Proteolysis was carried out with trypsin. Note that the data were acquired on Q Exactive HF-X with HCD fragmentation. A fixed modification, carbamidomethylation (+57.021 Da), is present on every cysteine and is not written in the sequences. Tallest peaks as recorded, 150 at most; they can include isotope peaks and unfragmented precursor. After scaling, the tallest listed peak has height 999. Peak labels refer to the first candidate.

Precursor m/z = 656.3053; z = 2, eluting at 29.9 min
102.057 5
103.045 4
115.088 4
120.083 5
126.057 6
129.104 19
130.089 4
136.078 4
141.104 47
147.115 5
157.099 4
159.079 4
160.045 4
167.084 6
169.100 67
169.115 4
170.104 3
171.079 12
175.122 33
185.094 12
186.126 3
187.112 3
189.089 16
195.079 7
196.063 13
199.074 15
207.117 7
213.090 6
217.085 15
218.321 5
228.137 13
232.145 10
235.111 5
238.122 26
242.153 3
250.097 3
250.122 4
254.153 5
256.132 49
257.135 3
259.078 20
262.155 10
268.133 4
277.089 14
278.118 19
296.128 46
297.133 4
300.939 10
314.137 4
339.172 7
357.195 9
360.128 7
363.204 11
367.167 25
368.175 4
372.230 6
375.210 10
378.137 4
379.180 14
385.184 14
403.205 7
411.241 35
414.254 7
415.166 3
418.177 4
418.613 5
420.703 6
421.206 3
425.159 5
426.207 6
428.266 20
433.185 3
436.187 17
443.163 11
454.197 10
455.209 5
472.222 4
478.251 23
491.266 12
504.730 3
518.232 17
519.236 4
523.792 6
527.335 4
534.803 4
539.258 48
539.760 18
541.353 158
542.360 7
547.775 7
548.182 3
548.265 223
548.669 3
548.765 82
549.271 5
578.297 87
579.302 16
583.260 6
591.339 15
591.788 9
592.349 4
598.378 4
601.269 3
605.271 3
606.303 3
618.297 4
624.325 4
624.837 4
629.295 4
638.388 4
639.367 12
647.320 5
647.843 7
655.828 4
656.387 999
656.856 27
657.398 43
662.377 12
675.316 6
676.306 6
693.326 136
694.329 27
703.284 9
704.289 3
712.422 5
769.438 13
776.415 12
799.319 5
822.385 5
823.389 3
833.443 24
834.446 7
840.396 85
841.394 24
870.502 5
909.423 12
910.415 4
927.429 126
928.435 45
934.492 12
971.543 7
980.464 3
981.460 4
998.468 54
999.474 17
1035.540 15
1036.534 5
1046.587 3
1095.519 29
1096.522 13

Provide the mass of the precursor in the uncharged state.
Neutral mass = 2 × (m/z − 1.00728) = 1310.596 Da.

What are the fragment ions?
y1 (175.122), y2 (262.155), y3 (363.204), y4 (491.266), y5 (578.297), y6 (693.326), y7 (840.396), y7++ (420.703), y8 (927.429), y9 (998.468), y10 (1095.519), y10++ (548.265), b2 (217.085), b3 (314.137), y6-H2O (675.316), y7-H2O (822.385), y8-H2O (909.423), y8-H2O++ (455.209), y9-H2O (980.464), y10-H2O++ (539.258), b2-H2O (199.074), b3-H2O (296.128), b4-H2O (367.167), b5-H2O (454.197), b6-H2O (601.269), a1 (102.057), a2 (189.089), PA-CO internal (141.104), SP-CO internal (157.099), AS internal (159.079), SP-H2O internal (167.084), PA internal (169.100), SP internal (185.094), SF-CO internal (207.117), SF internal (235.111), SPA-H2O internal (238.122), SPA internal (256.132), PASF internal (403.205), PASFN(deam) internal (518.232), F immonium (120.083), PA internal isotope (170.104), SPA internal isotope (257.135), b3-H2O isotope (297.133), y7++ isotope (421.206), PASFN(deam) internal isotope (519.236), y10-H2O++ isotope (539.760), y10++ isotope (548.765), y10++ 2nd isotope (549.271), y5 isotope (579.302), y6 isotope (694.329), y7-H2O isotope (823.389), y7 isotope (841.394), y8 isotope (928.435), y9-H2O isotope (981.460), y9 isotope (999.474), y10 isotope (1096.522)

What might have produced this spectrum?
1) ESPASFN(deam)SQTSR | 99%